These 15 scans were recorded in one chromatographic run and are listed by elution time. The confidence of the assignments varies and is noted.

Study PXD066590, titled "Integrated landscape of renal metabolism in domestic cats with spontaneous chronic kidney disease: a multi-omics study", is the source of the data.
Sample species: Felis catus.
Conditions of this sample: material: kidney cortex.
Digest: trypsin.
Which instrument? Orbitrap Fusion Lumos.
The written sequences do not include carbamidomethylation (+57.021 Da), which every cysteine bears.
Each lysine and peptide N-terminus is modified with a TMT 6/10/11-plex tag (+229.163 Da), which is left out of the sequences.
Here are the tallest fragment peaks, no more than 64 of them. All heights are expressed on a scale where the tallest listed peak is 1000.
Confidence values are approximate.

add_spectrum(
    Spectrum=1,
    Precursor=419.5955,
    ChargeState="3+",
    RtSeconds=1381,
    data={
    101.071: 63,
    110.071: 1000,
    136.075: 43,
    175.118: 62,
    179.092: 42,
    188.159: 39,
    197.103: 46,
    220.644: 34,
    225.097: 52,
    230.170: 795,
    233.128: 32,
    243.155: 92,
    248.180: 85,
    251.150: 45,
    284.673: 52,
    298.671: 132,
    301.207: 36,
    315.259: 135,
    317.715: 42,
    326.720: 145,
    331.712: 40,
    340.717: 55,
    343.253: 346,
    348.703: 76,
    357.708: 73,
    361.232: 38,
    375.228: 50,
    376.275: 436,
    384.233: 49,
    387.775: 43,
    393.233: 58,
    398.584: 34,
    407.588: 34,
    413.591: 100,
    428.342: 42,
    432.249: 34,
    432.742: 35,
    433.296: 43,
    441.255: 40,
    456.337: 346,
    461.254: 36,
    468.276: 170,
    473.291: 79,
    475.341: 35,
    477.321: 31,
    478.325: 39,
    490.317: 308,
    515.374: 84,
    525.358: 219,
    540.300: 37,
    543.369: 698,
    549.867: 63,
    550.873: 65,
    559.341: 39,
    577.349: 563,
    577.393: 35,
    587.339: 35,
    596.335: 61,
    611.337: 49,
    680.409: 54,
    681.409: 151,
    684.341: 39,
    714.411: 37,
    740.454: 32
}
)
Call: IISHSNK
Conf.: high
Peak assignments: 376.28 = y1; 490.32 = y2; 577.35 = y3; 714.41 = y4; 357.71 = y4^2; 343.25 = b1; 456.34 = b2; 543.37 = b3; 340.72 = b4^2; 384.23 = b5^2; 441.26 = b6^2; 473.29 = y2-17; 559.34 = y3-18; 348.70 = y4-18^2; 525.36 = b3-18; 331.71 = b4-18^2; 375.23 = b5-18^2; 432.25 = b6-18^2; 432.74 = b6-17^2; 315.26 = a1; 428.34 = a2; 515.37 = a3; 413.59 = precursor-18^3; 197.10 = internal SH-28; 225.10 = internal SH; 110.07 = imm H; 230.17 = cleaved tag

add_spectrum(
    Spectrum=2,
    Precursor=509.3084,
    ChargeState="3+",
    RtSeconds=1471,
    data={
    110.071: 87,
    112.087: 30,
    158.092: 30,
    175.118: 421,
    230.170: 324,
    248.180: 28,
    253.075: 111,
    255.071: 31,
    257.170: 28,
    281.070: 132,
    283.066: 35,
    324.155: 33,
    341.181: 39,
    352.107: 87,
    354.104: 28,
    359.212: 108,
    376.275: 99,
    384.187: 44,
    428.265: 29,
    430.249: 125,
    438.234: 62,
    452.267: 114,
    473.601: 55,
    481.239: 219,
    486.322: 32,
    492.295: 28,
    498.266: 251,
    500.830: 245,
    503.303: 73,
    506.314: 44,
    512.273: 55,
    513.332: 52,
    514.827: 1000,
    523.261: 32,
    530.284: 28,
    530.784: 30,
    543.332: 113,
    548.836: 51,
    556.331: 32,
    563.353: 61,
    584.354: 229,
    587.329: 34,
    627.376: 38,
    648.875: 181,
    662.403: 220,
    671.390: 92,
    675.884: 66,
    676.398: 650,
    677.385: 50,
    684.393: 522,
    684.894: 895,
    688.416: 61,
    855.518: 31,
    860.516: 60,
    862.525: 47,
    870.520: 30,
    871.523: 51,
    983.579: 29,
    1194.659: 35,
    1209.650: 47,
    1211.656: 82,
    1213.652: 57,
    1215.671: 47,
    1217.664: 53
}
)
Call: EAIQKPPER
Conf.: high
Peak assignments: 175.12 = y1; 498.27 = y4; 855.52 = y5; 428.27 = y5^2; 983.58 = y6; 492.30 = y6^2; 548.84 = y7^2; 584.35 = y8^2; 359.21 = b1; 430.25 = b2; 543.33 = b3; 671.39 = b4; 514.83 = b5^2; 563.35 = b6^2; 676.40 = b8^2; 158.09 = y1-17; 384.19 = y3-17; 481.24 = y4-17; 506.31 = b5-17^2; 503.30 = precursor-18^3; 324.16 = internal PPE; 486.32 = internal QK; 112.09 = imm R-17; 230.17 = cleaved tag

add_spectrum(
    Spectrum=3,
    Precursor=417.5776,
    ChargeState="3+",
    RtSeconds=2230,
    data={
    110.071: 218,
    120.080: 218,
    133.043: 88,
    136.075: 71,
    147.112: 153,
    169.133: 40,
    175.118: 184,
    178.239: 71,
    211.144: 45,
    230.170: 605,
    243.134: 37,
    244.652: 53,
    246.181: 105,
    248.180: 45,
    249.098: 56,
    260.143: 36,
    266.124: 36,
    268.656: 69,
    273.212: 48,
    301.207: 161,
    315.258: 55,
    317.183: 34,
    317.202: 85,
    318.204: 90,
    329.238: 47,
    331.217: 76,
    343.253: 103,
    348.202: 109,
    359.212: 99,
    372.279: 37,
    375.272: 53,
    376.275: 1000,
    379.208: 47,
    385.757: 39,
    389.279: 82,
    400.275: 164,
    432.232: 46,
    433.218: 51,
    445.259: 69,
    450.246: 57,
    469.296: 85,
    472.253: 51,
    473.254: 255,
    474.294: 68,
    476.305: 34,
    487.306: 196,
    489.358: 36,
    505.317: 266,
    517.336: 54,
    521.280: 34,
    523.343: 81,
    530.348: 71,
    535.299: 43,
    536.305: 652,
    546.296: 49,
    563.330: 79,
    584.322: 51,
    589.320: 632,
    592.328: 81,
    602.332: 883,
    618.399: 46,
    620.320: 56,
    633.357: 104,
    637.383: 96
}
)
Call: AVSDICK
Conf.: high
Peak assignments: 376.28 = y1; 536.31 = y2; 268.66 = y2^2; 301.21 = b1; 400.28 = b2; 487.31 = b3; 602.33 = b4; 260.14 = y2-17^2; 469.30 = b3-18; 584.32 = b4-18; 273.21 = a1; 372.28 = a2; 133.04 = imm C(cam); 230.17 = cleaved tag

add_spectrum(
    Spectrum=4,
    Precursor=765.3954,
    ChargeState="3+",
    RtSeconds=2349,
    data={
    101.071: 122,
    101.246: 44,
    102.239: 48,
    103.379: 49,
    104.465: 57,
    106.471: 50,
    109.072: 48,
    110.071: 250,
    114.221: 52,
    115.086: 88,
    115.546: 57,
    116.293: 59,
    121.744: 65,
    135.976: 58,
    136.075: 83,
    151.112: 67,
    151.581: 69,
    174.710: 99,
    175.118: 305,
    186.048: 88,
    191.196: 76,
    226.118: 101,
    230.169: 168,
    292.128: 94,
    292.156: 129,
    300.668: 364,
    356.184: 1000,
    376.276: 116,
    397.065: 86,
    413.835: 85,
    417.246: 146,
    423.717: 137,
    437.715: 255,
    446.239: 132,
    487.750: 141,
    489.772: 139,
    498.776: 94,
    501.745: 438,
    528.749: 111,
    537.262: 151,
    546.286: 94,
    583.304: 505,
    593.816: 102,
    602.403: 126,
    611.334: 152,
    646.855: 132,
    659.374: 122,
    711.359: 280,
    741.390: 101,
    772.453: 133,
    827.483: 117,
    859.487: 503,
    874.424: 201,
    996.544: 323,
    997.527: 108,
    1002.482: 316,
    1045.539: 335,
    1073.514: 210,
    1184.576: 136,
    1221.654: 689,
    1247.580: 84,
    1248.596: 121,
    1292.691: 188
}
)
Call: SEHQYQAPQHSLLELER
Conf.: high
Peak assignments: 175.12 = y1; 417.25 = y3; 546.29 = y4; 659.37 = y5; 772.45 = y6; 859.49 = y7; 996.54 = y8; 498.78 = y8^2; 1221.65 = y10; 611.33 = y10^2; 1292.69 = y11; 646.86 = y11^2; 446.24 = b2; 583.30 = b3; 292.16 = b3^2; 711.36 = b4; 356.18 = b4^2; 874.42 = b5; 437.72 = b5^2; 1002.48 = b6; 501.75 = b6^2; 1073.51 = b7; 537.26 = b7^2; 489.77 = y8-18^2; 528.75 = b7-17^2; 226.12 = internal PQ; 292.13 = internal QY; 101.07 = imm Q; 110.07 = imm H; 136.08 = imm Y; 230.17 = cleaved tag

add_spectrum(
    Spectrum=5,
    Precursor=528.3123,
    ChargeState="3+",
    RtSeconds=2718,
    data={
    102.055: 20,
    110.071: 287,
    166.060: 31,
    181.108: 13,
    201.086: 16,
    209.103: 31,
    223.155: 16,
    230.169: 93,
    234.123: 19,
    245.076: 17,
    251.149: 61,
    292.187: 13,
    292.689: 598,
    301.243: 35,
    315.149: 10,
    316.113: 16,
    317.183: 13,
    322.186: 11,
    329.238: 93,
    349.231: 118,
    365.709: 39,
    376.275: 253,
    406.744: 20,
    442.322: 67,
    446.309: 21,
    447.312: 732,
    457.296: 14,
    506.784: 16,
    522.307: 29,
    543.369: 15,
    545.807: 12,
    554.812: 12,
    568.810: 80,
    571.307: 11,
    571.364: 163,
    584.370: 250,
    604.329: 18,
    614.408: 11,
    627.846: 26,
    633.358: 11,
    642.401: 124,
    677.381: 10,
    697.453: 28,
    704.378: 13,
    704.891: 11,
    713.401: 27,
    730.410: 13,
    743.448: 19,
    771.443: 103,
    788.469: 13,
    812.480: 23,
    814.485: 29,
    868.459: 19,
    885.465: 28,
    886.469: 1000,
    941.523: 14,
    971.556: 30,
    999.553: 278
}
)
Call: VIEAEDIHAK
Conf.: high
Peak assignments: 376.28 = y1; 447.31 = y2; 584.37 = y3; 292.69 = y3^2; 697.45 = y4; 349.23 = y4^2; 812.48 = y5; 406.74 = y5^2; 941.52 = y6; 506.78 = y7^2; 571.31 = y8^2; 627.85 = y9^2; 329.24 = b1; 442.32 = b2; 571.36 = b3; 642.40 = b4; 771.44 = b5; 886.47 = b6; 999.55 = b7; 568.81 = b8^2; 604.33 = b9^2; 868.46 = b6-18; 301.24 = a1; 543.37 = a3; 614.41 = a4; 743.45 = a5; 971.56 = a7; 522.31 = precursor-18^3; 181.11 = internal HA-28; 201.09 = internal EA; 209.10 = internal HA; 223.16 = internal IH-28; 245.08 = internal ED; 251.15 = internal IH; 316.11 = internal AED; 322.19 = internal IHA; 102.06 = imm E; 110.07 = imm H; 230.17 = cleaved tag

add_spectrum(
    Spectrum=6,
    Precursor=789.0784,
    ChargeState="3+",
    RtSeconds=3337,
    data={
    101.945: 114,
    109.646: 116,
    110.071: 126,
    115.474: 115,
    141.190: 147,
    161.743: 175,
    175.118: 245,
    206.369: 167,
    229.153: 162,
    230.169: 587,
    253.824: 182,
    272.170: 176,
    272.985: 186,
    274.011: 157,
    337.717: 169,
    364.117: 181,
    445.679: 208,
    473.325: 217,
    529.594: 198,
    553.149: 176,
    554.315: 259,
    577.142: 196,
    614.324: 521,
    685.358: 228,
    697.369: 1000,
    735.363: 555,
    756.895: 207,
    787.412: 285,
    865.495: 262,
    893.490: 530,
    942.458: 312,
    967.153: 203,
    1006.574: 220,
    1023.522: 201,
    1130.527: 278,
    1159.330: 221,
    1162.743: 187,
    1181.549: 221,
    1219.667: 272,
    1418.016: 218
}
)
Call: GPPSEPVLTQTSEQAPSSAPR
Conf.: fairly high
Peak assignments: 175.12 = y1; 272.17 = y2; 614.32 = y6; 685.36 = y7; 942.46 = y9; 1130.53 = y11; 697.37 = b5; 893.49 = b7; 1006.57 = b8; 865.50 = a7; 230.17 = cleaved tag

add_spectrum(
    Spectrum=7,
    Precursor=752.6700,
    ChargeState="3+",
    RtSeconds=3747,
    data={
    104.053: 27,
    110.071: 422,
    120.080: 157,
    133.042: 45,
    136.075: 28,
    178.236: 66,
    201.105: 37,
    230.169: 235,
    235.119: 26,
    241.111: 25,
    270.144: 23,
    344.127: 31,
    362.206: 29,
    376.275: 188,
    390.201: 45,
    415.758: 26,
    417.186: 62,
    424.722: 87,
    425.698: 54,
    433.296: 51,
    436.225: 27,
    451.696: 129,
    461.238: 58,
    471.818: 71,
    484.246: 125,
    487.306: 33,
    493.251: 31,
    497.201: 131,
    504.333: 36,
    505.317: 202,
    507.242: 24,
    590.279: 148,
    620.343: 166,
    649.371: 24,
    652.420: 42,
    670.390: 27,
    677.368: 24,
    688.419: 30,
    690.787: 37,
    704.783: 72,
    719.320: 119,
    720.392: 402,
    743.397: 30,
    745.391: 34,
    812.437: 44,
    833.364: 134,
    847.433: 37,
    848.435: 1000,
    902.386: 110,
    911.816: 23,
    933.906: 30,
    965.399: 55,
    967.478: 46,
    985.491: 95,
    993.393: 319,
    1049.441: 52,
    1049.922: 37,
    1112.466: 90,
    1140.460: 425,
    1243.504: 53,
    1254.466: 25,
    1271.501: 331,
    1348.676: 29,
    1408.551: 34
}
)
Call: CAEENCFMHPMDEK
Conf.: high
Peak assignments: 376.28 = y1; 505.32 = y2; 620.34 = y3; 848.44 = y5; 424.72 = y5^2; 985.49 = y6; 493.25 = y6^2; 933.91 = y13^2; 390.20 = b1; 461.24 = b2; 590.28 = b3; 719.32 = b4; 833.36 = b5; 993.39 = b6; 1140.46 = b7; 1271.50 = b8; 1408.55 = b9; 704.78 = b9^2; 487.31 = y2-18; 967.48 = y6-18; 484.25 = y6-18^2; 1254.47 = b8-17; 362.21 = a1; 965.40 = a6; 1112.47 = a7; 1243.50 = a8; 235.12 = internal HP; 344.13 = internal PMD; 497.20 = internal MHPM; 104.05 = imm M; 110.07 = imm H; 120.08 = imm F; 133.04 = imm C(cam); 230.17 = cleaved tag

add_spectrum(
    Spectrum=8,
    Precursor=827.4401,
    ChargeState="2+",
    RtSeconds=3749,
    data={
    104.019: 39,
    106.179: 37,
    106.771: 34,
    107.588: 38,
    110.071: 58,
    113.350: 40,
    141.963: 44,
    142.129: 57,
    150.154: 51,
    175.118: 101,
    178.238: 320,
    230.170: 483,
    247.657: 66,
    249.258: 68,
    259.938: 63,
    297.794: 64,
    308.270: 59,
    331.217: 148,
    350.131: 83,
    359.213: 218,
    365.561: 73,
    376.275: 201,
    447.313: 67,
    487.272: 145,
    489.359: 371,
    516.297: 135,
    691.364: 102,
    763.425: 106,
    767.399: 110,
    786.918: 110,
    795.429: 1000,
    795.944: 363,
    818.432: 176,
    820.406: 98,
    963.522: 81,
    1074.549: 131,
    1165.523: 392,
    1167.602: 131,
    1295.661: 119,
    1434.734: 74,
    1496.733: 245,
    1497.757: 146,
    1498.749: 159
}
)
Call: EQGFETEDIK
Conf.: high
Peak assignments: 376.28 = y1; 489.36 = y2; 963.52 = y6; 1167.60 = y8; 1295.66 = y9; 359.21 = b1; 487.27 = b2; 691.36 = b4; 820.41 = b5; 1165.52 = b8; 331.22 = a1; 516.30 = a3; 818.43 = precursor-18^2; 230.17 = cleaved tag

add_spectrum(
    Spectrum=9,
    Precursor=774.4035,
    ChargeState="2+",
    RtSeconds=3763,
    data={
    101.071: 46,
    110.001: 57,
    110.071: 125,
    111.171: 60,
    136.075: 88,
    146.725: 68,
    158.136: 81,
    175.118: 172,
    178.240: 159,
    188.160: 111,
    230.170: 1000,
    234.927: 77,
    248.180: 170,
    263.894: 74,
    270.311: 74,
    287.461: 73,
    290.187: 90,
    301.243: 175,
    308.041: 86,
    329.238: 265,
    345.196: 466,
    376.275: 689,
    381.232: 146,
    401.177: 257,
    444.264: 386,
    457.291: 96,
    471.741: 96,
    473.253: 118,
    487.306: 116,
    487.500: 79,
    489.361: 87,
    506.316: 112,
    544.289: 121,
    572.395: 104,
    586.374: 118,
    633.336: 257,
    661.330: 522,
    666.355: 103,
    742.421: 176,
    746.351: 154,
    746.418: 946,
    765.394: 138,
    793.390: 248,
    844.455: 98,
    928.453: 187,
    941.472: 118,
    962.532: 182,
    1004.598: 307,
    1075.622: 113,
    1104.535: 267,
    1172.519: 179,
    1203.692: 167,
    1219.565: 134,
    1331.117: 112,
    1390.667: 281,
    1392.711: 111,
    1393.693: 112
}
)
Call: VDYGEYTDK
Conf.: high
Peak assignments: 376.28 = y1; 941.47 = y6; 1104.54 = y7; 1219.57 = y8; 329.24 = b1; 444.26 = b2; 793.39 = b5; 1172.52 = b8; 301.24 = a1; 765.39 = precursor-18^2; 136.08 = imm Y; 230.17 = cleaved tag

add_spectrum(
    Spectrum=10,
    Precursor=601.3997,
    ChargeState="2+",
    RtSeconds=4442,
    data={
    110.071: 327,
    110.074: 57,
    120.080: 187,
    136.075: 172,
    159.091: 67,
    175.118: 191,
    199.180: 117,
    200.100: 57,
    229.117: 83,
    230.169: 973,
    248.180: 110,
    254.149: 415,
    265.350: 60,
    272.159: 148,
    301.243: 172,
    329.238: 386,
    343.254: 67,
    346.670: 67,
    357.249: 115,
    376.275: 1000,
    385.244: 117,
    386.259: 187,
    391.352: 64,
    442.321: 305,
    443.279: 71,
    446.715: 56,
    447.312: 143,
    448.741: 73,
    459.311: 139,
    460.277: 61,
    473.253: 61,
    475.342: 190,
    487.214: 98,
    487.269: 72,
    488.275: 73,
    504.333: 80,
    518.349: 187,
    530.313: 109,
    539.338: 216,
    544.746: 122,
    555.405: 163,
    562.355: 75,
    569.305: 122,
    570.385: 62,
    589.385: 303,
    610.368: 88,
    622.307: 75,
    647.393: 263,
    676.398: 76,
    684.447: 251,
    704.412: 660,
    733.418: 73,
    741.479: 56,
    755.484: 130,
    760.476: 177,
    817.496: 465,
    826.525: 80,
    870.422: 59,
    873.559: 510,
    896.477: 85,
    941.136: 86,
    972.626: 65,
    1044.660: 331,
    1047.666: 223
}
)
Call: VLIEAAK
Conf.: high
Peak assignments: 376.28 = y1; 447.31 = y2; 518.35 = y3; 647.39 = y4; 760.48 = y5; 873.56 = y6; 329.24 = b1; 442.32 = b2; 555.41 = b3; 684.45 = b4; 755.48 = b5; 826.53 = b6; 301.24 = a1; 230.17 = cleaved tag

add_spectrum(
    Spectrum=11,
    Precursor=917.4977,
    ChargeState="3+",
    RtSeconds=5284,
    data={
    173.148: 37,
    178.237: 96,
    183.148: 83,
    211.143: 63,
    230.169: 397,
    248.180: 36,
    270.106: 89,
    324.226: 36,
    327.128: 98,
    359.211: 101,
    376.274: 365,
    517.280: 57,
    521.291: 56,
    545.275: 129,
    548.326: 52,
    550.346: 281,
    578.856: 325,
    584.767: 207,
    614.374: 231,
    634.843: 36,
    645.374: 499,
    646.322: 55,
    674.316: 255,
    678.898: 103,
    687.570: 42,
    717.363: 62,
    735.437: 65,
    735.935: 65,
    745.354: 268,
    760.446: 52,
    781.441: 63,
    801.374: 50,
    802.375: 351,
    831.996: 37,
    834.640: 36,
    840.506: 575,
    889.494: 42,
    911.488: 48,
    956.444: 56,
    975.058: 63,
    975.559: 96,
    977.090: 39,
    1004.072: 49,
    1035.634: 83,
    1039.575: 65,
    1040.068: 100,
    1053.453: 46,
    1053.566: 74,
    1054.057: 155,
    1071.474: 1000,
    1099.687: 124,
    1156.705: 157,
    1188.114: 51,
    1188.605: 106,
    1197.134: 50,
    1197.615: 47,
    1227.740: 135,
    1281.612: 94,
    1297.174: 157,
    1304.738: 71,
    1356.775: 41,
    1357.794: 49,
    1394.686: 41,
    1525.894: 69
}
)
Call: EGEEAGPGDPLLEAGPKPGDK
Conf.: high
Peak assignments: 376.27 = y1; 548.33 = y3; 645.37 = y4; 1099.69 = y6; 550.35 = y6^2; 1156.71 = y7; 578.86 = y7^2; 1227.74 = y8; 614.37 = y8^2; 1356.78 = y9; 678.90 = y9^2; 735.44 = y10^2; 840.51 = y12^2; 975.06 = y15^2; 359.21 = b1; 545.28 = b3; 674.32 = b4; 745.35 = b5; 802.38 = b6; 956.44 = b8; 1071.47 = b9; 1281.61 = b11; 1394.69 = b12; 1188.11 = b20^2; 832.00 = y12-17^2; 517.28 = a3; 646.32 = a4; 717.36 = a5; 911.49 = precursor-18^3; 183.15 = internal PL-28; 211.14 = internal PL; 270.11 = internal PGD; 324.23 = internal PLL; 327.13 = internal GPGD; 230.17 = cleaved tag; 735.94 = y10^2 13C; 975.56 = y15^2 13C; 1188.61 = b20^2 13C

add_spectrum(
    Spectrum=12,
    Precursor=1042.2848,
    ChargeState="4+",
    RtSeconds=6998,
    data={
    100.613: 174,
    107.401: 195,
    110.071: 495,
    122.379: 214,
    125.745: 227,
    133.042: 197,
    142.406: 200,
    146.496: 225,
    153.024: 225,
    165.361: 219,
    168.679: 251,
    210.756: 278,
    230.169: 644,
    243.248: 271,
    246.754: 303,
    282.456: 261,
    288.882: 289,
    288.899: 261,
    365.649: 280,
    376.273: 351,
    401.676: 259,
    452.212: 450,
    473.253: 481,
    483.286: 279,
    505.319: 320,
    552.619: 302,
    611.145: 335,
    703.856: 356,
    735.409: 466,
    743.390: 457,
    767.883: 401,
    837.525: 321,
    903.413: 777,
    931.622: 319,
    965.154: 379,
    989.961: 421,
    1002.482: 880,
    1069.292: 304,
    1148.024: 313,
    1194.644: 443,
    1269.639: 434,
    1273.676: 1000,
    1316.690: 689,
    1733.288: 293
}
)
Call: AGDVGNCVPGLHQEDEASEELKVPAQEITEEK
Conf.: fairly high
Peak assignments: 376.27 = y1; 505.32 = y2; 735.41 = y4; 1273.68 = y9; 1194.64 = y17^2; 1316.69 = y19^2; 473.25 = b3; 743.39 = b6; 903.41 = b7; 1002.48 = b8; 1269.64 = b11; 703.86 = b12^2; 767.88 = b13^2; 989.96 = b17^2; 965.15 = b23^3; 110.07 = imm H; 133.04 = imm C(cam); 230.17 = cleaved tag

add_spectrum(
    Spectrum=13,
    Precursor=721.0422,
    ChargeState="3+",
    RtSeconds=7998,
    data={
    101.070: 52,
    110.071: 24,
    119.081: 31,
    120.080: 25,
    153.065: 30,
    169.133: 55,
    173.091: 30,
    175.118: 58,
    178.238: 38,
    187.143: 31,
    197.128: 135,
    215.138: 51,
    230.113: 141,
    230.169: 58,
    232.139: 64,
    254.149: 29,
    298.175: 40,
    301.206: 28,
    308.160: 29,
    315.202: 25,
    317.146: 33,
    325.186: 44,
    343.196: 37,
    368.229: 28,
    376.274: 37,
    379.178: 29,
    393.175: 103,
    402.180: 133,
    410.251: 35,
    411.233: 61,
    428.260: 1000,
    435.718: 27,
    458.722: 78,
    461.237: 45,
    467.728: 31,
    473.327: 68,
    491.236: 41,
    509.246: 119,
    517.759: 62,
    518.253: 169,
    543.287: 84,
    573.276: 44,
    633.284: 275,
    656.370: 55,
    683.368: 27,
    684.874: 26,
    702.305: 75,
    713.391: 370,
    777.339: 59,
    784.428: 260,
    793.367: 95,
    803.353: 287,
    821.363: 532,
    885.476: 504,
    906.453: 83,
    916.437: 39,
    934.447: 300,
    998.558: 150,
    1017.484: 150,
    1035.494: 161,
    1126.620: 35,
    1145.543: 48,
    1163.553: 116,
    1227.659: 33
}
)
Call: ACGDSTLTQITAGLDPVGR
Conf.: high
Peak assignments: 175.12 = y1; 232.14 = y2; 428.26 = y4; 543.29 = y5; 656.37 = y6; 713.39 = y7; 784.43 = y8; 885.48 = y9; 998.56 = y10; 1126.62 = y11; 1227.66 = y12; 301.21 = b1; 461.24 = b2; 518.25 = b3; 633.28 = b4; 821.36 = b6; 934.45 = b7; 1035.49 = b8; 1163.55 = b9; 410.25 = y4-18; 411.23 = y4-17; 702.31 = b5-18; 803.35 = b6-18; 916.44 = b7-18; 1017.48 = b8-18; 1145.54 = b9-18; 793.37 = a6; 906.45 = a7; 169.13 = internal PV-28; 173.09 = internal TA; 187.14 = internal TL-28; 197.13 = internal PV; 215.14 = internal TL; 230.11 = internal TQ; 254.15 = internal PVG; 325.19 = internal LTQ-18; 343.20 = internal LTQ; 101.07 = imm Q; 230.17 = cleaved tag

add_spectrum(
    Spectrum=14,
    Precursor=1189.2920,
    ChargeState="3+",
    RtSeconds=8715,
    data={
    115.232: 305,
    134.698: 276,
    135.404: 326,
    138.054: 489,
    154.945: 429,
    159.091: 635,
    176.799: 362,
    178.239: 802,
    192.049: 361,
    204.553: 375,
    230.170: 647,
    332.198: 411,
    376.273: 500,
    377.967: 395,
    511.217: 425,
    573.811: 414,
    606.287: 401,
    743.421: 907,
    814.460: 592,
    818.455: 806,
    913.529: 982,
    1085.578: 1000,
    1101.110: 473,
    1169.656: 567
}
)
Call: ASQAGVAVGDWVLSIDGENAGGLTHIEAQNK
Conf.: low
Peak assignments: 376.27 = y1; 818.46 = y5; 743.42 = b6; 814.46 = b7; 913.53 = b8; 1085.58 = b10; 159.09 = imm W; 230.17 = cleaved tag

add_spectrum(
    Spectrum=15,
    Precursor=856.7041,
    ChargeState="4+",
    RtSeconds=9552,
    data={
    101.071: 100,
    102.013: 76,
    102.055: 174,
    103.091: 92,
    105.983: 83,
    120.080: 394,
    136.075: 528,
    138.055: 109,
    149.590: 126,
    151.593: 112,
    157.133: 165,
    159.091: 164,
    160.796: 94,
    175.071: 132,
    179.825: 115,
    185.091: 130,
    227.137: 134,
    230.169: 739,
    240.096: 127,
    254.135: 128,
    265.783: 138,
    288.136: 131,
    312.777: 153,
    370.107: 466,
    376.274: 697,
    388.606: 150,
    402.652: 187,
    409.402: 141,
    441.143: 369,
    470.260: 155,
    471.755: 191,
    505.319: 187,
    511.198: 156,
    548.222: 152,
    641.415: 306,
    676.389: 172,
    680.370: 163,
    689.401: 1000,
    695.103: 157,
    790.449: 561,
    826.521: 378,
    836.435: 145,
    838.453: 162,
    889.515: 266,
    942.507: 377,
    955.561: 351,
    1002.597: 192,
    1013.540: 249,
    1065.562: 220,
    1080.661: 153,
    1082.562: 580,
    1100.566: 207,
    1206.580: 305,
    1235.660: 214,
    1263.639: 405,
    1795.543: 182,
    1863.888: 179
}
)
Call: ILGQEGDASYLASEISTWDGVIVTPSEK
Conf.: fairly high
Peak assignments: 376.27 = y1; 505.32 = y2; 689.40 = y4; 790.45 = y5; 889.52 = y6; 1002.60 = y7; 641.42 = b4; 942.51 = b7; 1013.54 = b8; 1100.57 = b9; 1263.64 = b10; 1082.56 = b9-18; 185.09 = internal PS; 288.14 = internal TW; 101.07 = imm Q; 102.06 = imm E; 136.08 = imm Y; 159.09 = imm W; 230.17 = cleaved tag